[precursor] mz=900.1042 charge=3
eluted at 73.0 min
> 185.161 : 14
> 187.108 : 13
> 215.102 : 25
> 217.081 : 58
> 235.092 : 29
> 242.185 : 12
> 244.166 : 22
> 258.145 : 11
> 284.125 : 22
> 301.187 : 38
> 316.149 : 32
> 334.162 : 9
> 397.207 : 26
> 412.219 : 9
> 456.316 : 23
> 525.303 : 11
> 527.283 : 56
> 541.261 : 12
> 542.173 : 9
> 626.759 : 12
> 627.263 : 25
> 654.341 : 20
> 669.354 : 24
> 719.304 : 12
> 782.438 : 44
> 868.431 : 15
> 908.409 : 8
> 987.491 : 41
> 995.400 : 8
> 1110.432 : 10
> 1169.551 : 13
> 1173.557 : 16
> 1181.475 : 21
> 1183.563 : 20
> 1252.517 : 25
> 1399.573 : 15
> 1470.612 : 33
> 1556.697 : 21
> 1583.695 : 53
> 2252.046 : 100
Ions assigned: {"y(2) +DT": 235.092, "y(3) +V": 334.162, "y(10)": 987.491, "b(6)": 719.304, "b(8) +FE": 995.400, "b(9) +D": 1110.432, "b(10) +A": 1181.475, "b(11) +A": 1252.517, "b(11)++": 626.759, "b(12) +F": 1399.573, "b(13) +A": 1470.612, "b(14) +L": 1583.695, "b(21)": 2252.046, "y(2)-H2O": 217.081, "y(3)-H2O": 316.149, "internal VD-CO": 187.108, "internal VD": 215.102, "internal LK": 242.185, "internal KE": 258.145, "internal PGE": 284.125, "internal PGEI": 397.207, "internal KPGE": 412.219, "internal PGEISG": 541.261}
Top hit: GEM(+15.99)QKEFEDAAFALKPGEISGIVDT
Probability correct: 99%
PTMs: oxidation on M3; Elemental formula: C118H184N28O42S; Calculated monoisotopic mass: 2697.2844 Da; Cleavages seen: 12 of 24; Species: Sordaria macrospora; Specificity: one end was not made by the enzyme

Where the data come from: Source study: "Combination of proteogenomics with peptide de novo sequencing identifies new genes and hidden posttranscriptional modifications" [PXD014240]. Taxonomy: Sordaria macrospora. Experimental condition: strain: R19027 (wild type); genotype: wild type; genome: PRJNA391581; material: mycelium; time: 7 days; medium: BMM liquid medium; method: trypsin digestion, pH 8. The sample was digested using trypsin.